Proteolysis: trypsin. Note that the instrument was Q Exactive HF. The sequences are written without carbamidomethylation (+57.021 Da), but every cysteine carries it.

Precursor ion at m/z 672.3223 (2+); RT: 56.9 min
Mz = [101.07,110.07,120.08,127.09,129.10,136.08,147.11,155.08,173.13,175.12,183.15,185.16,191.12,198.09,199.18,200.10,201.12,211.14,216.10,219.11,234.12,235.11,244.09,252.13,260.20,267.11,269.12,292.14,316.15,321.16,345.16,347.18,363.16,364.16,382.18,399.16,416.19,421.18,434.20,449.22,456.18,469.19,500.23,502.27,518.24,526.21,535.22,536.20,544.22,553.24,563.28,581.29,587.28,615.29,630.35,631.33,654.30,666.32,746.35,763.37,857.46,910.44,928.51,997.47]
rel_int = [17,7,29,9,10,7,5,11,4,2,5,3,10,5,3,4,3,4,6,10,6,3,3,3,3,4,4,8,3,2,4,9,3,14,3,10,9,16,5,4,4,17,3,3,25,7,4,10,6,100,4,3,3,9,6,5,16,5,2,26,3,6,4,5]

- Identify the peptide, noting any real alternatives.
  {"FAQSFPIPGHEN": "near certain, 99%"}

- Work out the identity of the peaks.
  553.24 -> y5 | 120.08 -> imm. F | 763.37 -> y7 | 101.07 -> imm. Q | 421.18 -> internal-PGHE | 155.08 -> internal-PG | 399.16 -> y3 | 219.11 -> b2 | 191.12 -> a2 | 536.20 -> y5-17 | 416.19 -> b4-18 | 127.09 -> internal-PG-28 | 347.18 -> b3 | 292.14 -> internal-PGH | 110.07 -> imm. H | 910.44 -> y8 | 216.10 -> internal-QS | 434.20 -> b4 | 997.47 -> y9 | 183.15 -> internal-PI-28 | 198.09 -> internal-QS-18 | 666.32 -> y6 | 200.10 -> internal-AQ | 345.16 -> internal-QSF-18 | 456.18 -> y4 | 267.11 -> internal-HE | 211.14 -> internal-PI | 244.09 -> y2-18 | 235.11 -> internal-SF | 363.16 -> internal-QSF | 746.35 -> y7-17

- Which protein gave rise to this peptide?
  Serine hydroxymethyltransferase (A0A7M6UVA2), residues 478 to 489 (shared; other genes: 1).

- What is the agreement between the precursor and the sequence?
  Against the calculated m/z of 672.3226, the error is -0.4 ppm.